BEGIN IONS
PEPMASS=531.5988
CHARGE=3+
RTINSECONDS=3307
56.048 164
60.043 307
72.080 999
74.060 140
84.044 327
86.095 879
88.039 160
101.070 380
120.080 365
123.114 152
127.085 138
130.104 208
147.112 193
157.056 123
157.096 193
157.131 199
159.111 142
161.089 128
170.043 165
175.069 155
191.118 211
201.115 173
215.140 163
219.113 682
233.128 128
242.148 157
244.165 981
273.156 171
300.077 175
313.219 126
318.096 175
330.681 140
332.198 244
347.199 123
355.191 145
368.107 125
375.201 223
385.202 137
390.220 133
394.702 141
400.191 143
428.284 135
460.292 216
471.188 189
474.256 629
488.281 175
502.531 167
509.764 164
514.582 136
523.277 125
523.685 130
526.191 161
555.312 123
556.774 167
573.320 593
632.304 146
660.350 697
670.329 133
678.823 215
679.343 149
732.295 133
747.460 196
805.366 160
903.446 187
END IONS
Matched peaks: 147.11 y1 | 74.06 y1(2+) | 244.17 y2 | 474.26 y4 | 573.32 y5 | 660.35 y6 | 330.68 y6(2+) | 903.45 y8 | 219.11 b2 | 332.20 b3 | 488.28 b5 | 805.37 b8 | 355.19 y3-H2O | 555.31 y5-H2O | 678.82 y13-H2O(2+) | 191.12 a2 | 460.29 a5 | 157.10 int. GV | 242.15 int. AIG | 72.08 immonium V | 84.04 immonium E-H2O | 86.10 immonium L/I | 88.04 immonium D | 101.07 immonium Q | 120.08 immonium F
Likeliest peptide: FAIGVDSDQSVTEPK - 0.99
PTMs: none | Molecular formula: C69H109N17O26 | Mass error: +1.0 ppm | Explained intensity: 60% | Bond coverage: 10 of 14 | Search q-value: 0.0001 | Protein: ABC transporter (HFX_1477, I3R4M5) | Residues: 277-291 | Species: Haloferax mediterranei | Precursor neutral mass: 1591.775 Da | Order not shown by the fragments: F1-A2, G4-V5, D6-S7, T12-E13

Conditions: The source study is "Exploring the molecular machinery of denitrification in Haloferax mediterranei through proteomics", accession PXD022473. The biological source of the sample is Haloferax mediterranei ATCC 33500. The enzyme used for digestion was trypsin. Acquired with CID fragmentation.